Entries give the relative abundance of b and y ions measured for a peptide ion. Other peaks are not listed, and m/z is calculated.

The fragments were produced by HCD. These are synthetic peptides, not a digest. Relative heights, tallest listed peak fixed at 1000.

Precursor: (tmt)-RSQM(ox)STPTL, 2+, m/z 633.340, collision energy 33
132.10[30] y1+
233.15[160] y2+
330.20[1000] y3+
374.70[40] b4++
386.27[50] b1+
418.22[80] b5++
431.25[60] y4+
468.74[500] b6++
473.30[20] b2+
517.27[70] b7++
567.79[580] b8++
748.40[20] b4+
835.43[30] b5+
936.48[310] b6+
1134.58[20] b8+

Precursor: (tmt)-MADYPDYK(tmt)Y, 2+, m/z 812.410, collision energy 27
361.21[160] b1+
432.25[110] b2+
539.34[90] y2+
547.27[1000] b3+
702.40[600] y3+
710.34[310] b4+
721.87[360] b8++
807.39[20] b5+
817.43[50] y4+
914.48[400] y5+
922.42[500] b6+
1077.55[660] y6+
1085.48[40] b7+
1192.57[100] y7+
1263.61[170] y8+

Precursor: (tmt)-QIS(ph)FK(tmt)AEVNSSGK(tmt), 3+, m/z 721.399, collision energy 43
120.08[20] immonium F
358.23[1000] b1+
376.28[250] y1+
433.30[290] y2+
471.31[200] b2+
520.33[220] y3+
607.36[220] y4+
671.86[10] b7++
689.41[200] y9++
721.40[250] y5+
762.94[40] y10++
820.47[130] y6+
949.52[60] y7+
1020.55[90] y8+

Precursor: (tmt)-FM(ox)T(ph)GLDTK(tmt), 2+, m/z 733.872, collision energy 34
376.28[340] y1+
377.24[360] b1+
477.32[1000] y2+
524.27[130] b2+
592.35[220] y3+
705.43[60] y4+
762.46[770] y5+
875.39[40] b5+
990.42[80] b6+

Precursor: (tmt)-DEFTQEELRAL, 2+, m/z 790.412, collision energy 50
132.10[120] y1+
203.14[70] y2+
345.20[1000] b1+
359.24[260] y3+
472.32[160] y4+
474.24[880] b2+
601.37[40] y5+
621.31[410] b3+
722.36[170] b4+
730.41[10] y6+
850.41[110] b5+
979.46[60] b6+
1108.50[10] b7+
1235.63[10] y10+

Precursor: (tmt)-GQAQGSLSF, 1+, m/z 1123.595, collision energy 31
253.12[30] y2+
287.19[180] b1+
415.25[560] b2+
486.29[580] b3+
614.35[870] b4+
638.31[20] y6+
671.37[460] b5+
758.40[1000] b6+
871.48[730] b7+
958.52[560] b8+

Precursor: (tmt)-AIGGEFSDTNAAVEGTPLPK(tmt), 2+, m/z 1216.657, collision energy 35
301.21[180] b1+
376.28[60] y1+
414.29[130] b2+
471.31[50] b3+
473.33[1000] y2+
528.33[40] b4+
586.41[30] y3+
657.38[150] b5+
683.47[390] y4+
784.51[40] y5+
804.45[100] b6+
841.53[110] y6+
891.48[60] b7+
970.58[90] y7+
1006.50[240] b8+
1069.65[50] y8+
1107.55[60] b9+
1140.68[50] y9+
1211.72[30] y10+
1221.59[120] b10+
1292.63[140] b11+
1325.76[20] y11+
1363.67[180] b12+
1426.81[30] y12+
1462.74[110] b13+
1591.78[70] b14+
1628.87[10] y14+
1648.80[40] b15+
1749.85[60] b16+
1775.94[10] y15+
1959.99[30] b18+

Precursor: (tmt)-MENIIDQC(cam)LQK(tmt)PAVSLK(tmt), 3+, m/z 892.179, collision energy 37
361.21[212] b1+
376.28[404] y1+
489.36[154] y2+
490.25[250] b2+
576.39[346] y3+
600.91[173] y7++
604.30[365] b3+
664.94[96] y8++
675.46[115] y4+
717.38[346] b4+
721.48[77] y9++
746.50[77] y5+
801.49[58] y10++
830.46[192] b5+
843.55[1000] y6+
865.52[231] y11++
916.49[346] b11++
923.04[77] y12++
945.49[423] b6+
979.58[58] y13++
1000.54[58] b13++
1036.12[38] y14++
1050.07[58] b14++
1073.55[77] b7+
1093.14[38] y15++
1157.66[38] y16++
1200.81[58] y7+
1233.58[58] b8+
1346.66[38] b9+
1474.72[58] b10+

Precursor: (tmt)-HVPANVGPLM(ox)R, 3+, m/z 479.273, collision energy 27
175.12[120] y1+
233.65[50] b2++
266.65[150] y4++
282.18[130] b3++
295.16[120] y5++
317.70[310] b4++
322.15[20] y2+
344.69[50] y6++
367.23[210] b1+
374.72[1000] b5++
424.25[260] b6++
435.24[30] y3+
452.76[130] b7++
466.30[590] b2+
485.76[130] y9++
532.29[200] y4+
589.31[360] y5+
631.35[30] b10++
634.39[50] b4+
688.38[50] y6+
748.43[100] b5+
802.42[50] y7+
847.50[10] b6+
873.46[20] y8+
904.52[10] b7+

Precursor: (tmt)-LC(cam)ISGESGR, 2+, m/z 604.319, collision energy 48
175.12[860] y1+
232.14[220] y2+
253.12[10] y5++
319.17[790] y3+
343.25[760] b1+
448.22[50] y4+
503.28[1000] b2+
505.24[140] y5+
592.27[170] y6+
616.37[180] b3+
703.40[170] b4+
705.35[100] y7+
760.42[160] b5+
865.38[120] y8+
889.47[60] b6+

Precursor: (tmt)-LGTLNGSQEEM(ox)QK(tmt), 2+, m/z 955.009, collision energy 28
343.25[1000] b1+
376.28[667] y1+
501.32[667] b3+
504.33[333] y2+
614.41[667] b4+
728.45[667] b5+

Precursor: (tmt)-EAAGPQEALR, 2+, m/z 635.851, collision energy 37
175.12[591] y1+
288.20[68] y2+
359.21[341] b1+
430.25[364] b2+
488.28[68] y4+
501.29[523] b3+
558.31[977] b4+
616.34[23] y5+
655.36[45] b5+
713.39[136] y6+
770.42[318] y7+
783.42[318] b6+
841.45[318] y8+
912.49[1000] y9+
983.50[341] b8+
1096.58[182] b9+

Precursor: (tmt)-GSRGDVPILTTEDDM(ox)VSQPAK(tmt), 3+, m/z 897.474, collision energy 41
272.69[60] y3++
351.69[310] b5++
376.28[340] y1+
401.22[40] b6++
447.31[150] y2+
449.75[260] b7++
506.29[280] b8++
530.32[20] b3+
544.37[1000] y3+
562.83[220] b9++
613.36[100] b10++
663.88[40] b11++
672.42[60] y4+
702.37[320] b5+
728.40[70] b12++
759.46[260] y5+
785.92[140] b13++
801.44[90] b6+
843.43[480] b14++
858.52[70] y6+
898.49[20] b7+
916.95[20] b15++
1011.58[100] b8+
1124.66[80] b9+
1685.85[20] b14+